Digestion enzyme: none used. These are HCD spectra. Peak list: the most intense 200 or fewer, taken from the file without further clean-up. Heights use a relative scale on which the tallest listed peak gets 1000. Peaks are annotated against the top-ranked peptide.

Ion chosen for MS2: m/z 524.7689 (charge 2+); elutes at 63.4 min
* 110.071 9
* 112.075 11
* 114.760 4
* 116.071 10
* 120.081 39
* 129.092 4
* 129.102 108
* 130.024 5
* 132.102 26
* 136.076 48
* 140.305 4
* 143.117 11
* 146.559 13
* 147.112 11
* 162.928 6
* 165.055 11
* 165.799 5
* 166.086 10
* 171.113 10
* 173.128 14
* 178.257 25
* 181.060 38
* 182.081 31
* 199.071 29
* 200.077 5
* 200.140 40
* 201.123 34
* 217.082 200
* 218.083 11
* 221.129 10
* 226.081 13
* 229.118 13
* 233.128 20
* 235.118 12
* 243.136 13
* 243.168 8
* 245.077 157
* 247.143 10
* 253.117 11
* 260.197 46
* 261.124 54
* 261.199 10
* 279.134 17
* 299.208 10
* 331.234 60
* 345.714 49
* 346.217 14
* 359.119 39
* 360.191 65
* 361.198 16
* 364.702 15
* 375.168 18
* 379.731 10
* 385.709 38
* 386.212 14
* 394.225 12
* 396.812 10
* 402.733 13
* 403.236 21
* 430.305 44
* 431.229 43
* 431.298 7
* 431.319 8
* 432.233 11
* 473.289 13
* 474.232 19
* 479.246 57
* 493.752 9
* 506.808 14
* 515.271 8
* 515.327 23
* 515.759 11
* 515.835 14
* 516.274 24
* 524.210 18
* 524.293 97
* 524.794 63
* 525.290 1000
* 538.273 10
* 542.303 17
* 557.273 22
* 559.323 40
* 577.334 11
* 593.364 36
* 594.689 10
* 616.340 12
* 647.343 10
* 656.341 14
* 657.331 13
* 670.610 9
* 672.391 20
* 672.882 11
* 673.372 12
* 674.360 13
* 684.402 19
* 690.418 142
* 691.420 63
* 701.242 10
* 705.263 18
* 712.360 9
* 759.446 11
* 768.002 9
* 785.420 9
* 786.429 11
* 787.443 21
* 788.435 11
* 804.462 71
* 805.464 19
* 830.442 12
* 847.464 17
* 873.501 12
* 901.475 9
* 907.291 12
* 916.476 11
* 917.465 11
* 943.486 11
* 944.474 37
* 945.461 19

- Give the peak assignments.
  132.102 -> y1 +L, 260.197 -> y2 +K, 331.234 -> y3 +A, 430.305 -> y4 +V, 593.364 -> y5 +Y, 690.418 -> y6 +P, 345.714 -> y6²⁺, 804.462 -> y7 +N, 402.733 -> y7²⁺, 245.077 -> b2 +DE, 359.119 -> b3 +N, 243.168 -> y2-NH3, 787.443 -> y7-NH3, 394.225 -> y7-NH3²⁺, 916.476 -> y8-NH3, 217.082 -> a2, 515.759 -> parent-H2O²⁺, 299.208 -> internal-VAK, 360.191 -> internal-PYV, 375.168 -> internal-NPY, 431.229 -> internal-PYVA, 474.232 -> internal-NPYV, 559.323 -> internal-PYVAK, 136.076 -> immonium Y, 218.083 -> a2 M+1, 261.199 -> y2 M+1, 346.217 -> y6²⁺ M+1, 361.198 -> internal-PYV M+1, 432.233 -> internal-PYVA M+1, 691.420 -> y6 M+1, 805.464 -> y7 M+1

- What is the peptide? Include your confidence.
  DENPYVAKL
ID confidence: secure